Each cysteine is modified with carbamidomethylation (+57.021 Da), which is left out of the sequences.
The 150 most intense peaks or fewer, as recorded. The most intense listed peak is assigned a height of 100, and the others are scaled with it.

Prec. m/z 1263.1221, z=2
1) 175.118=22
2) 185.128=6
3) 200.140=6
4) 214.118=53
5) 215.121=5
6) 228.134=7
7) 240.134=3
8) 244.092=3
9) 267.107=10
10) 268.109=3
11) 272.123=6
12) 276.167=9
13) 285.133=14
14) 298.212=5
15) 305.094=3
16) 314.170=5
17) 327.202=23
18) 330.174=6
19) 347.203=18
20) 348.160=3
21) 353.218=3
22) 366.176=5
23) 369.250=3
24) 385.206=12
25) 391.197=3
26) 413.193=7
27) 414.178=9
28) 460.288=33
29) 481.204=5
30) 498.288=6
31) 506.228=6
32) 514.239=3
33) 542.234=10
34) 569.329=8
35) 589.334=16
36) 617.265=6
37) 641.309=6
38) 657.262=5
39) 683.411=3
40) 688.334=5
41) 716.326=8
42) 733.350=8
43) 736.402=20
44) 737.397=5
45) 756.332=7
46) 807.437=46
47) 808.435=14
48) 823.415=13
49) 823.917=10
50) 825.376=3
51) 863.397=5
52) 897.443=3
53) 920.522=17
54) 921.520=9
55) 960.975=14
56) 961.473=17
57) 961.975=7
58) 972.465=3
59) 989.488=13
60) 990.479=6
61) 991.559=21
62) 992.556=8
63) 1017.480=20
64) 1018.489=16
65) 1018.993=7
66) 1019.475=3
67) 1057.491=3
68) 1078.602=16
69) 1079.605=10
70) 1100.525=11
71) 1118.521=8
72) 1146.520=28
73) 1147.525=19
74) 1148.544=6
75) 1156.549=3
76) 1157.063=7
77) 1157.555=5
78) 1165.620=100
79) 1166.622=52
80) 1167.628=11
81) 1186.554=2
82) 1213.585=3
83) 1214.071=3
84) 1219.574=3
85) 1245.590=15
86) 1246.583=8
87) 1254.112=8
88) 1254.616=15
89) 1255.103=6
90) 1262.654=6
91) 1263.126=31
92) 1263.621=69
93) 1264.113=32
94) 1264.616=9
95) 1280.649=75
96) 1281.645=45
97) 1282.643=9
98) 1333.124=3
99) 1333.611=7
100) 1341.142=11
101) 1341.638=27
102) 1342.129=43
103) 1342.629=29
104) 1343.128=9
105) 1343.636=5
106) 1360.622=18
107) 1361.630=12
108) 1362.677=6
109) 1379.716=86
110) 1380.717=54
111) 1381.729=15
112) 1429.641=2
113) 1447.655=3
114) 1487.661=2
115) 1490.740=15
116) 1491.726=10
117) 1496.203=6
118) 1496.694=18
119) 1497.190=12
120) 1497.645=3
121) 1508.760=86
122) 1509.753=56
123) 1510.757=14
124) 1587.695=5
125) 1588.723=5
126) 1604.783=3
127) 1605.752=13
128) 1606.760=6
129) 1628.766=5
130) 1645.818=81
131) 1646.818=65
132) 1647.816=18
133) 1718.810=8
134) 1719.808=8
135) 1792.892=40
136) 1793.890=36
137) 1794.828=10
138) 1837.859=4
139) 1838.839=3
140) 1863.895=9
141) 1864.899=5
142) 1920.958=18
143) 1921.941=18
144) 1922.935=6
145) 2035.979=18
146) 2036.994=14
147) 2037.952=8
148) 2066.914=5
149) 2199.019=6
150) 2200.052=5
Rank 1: VNLYDGAFHEVDSSAIAFEIATR
Reliability: 99%
Molecular formula: C113H169N29O37
Matched intensity: 79%
Bonds covered: 21 of 22
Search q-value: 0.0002
Measured neutral mass: 2524.230 Da
Stretches of unproven order: G6-A7
Assigned peaks:
- 175.118: y1
- 276.167: y2
- 347.203: y3
- 460.288: y4
- 589.334: y5
- 736.402: y6
- 807.437: y7
- 920.522: y8
- 991.559: y9
- 1078.602: y10
- 1165.620: y11
- 1280.649: y12
- 1379.716: y13
- 1508.760: y14
- 1645.818: y15
- 823.415: y15(2+)
- 1792.892: y16
- 1920.958: y18
- 960.975: y18(2+)
- 2035.979: y19
- 2199.019: y20
- 1213.585: y22(2+)
- 214.118: b2
- 327.202: b3
- 733.350: b7
- 1017.480: b9
- 1146.520: b10
- 1245.590: b11
- 1360.622: b12
- 1447.655: b13
- 1718.810: b16
- 330.174: y3-NH3
- 1362.677: y13-NH3
- 1490.740: y14-H2O
- 716.326: b7-NH3
- 863.397: b8-NH3
- 1429.641: b13-H2O
- 1587.695: b15-H2O
- 989.488: a9
- 1118.521: a10
- 1254.112: precursor-H2O(2+)
- 1254.616: precursor-NH3(2+)
- 1263.126: precursor(2+)
- 185.128: int AI
- 200.140: int NL-CO
- 228.134: int NL
- 244.092: int DGA
- 267.107: int HE
- 285.133: int FH
- 314.170: int EIA
- 366.176: int HEV
- 391.197: int NLY
- 413.193: int GAFH
- 414.178: int FHE
- 481.204: int HEVD
- 506.228: int NLYD
- 215.121: b2 M+1
- 268.109: int HE M+1
- 808.435: y7 M+1
- 823.917: y15(2+) M+1
- 921.520: y8 M+1
- 961.473: y18(2+) M+1
- 961.975: y18(2+) M+2
- 992.556: y9 M+1
- 1018.489: b9 M+1
- 1079.605: y10 M+1
- 1147.525: b10 M+1
- 1166.622: y11 M+1
- 1167.628: y11 M+2
- 1246.583: b11 M+1
- 1263.621: precursor(2+) M+1
- 1264.113: precursor(2+) M+2
- 1264.616: precursor(2+) M+3
- 1281.645: y12 M+1
- 1282.643: y12 M+2
- 1361.630: b12 M+1
- 1380.717: y13 M+1
- 1381.729: y13 M+2
- 1509.753: y14 M+1
- 1510.757: y14 M+2
- 1646.818: y15 M+1
- 1647.816: y15 M+2
- 1719.808: b16 M+1
- 1793.890: y16 M+1
- 2036.994: y19 M+1

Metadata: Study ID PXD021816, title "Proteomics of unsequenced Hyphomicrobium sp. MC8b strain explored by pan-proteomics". Sampled organism(s): Hyphomicrobium sp. MC8b. Sample conditions: strain: MC8b; material: cells; medium: mineral minimal medium; time: exponential phase; genome: PRJEB40967. The sample was digested using trypsin. Data were collected on Q Exactive HF.